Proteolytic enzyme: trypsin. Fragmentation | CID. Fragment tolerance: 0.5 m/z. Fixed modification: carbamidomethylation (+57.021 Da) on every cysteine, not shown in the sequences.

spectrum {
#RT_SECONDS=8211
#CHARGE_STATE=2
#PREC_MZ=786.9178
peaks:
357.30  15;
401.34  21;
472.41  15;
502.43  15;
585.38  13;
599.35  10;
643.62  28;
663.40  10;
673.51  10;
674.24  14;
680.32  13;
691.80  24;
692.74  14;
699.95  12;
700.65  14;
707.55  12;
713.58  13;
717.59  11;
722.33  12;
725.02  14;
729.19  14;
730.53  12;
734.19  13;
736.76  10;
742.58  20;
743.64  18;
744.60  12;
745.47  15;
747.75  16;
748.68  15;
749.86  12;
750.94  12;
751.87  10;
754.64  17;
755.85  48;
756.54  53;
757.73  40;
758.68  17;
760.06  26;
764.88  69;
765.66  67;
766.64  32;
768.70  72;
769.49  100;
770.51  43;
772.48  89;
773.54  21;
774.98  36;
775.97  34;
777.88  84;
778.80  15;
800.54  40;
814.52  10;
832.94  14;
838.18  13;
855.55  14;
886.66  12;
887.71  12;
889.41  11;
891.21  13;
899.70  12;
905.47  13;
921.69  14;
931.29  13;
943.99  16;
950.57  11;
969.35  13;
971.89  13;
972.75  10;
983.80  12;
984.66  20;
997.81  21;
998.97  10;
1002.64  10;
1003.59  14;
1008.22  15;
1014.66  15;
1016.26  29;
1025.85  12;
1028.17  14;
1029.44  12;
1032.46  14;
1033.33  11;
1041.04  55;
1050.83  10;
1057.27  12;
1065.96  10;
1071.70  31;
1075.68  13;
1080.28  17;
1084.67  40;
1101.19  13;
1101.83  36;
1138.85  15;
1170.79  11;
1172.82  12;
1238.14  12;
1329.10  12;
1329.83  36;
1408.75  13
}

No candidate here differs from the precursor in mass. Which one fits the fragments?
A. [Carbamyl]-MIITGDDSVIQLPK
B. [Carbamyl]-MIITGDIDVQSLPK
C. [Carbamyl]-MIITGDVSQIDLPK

C - [Carbamyl]-MIITGDVSQIDLPK. Matched b and y ions per candidate: 11 for A, 11 for B and 17 for C.

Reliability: fairly high
Explained peaks: y3+ = 357.30, b3+ = 401.34, y4+ = 472.41, b4+ = 502.43, y5+ = 585.38, y12++ = 643.62, y6+ = 713.58, p-H2O++ = 777.88, y7+ = 800.54, y8+ = 899.70, y9+ = 1014.66, y10+ = 1071.70, b10-NH3+ = 1084.67, y11+ = 1172.82, b12+ = 1329.83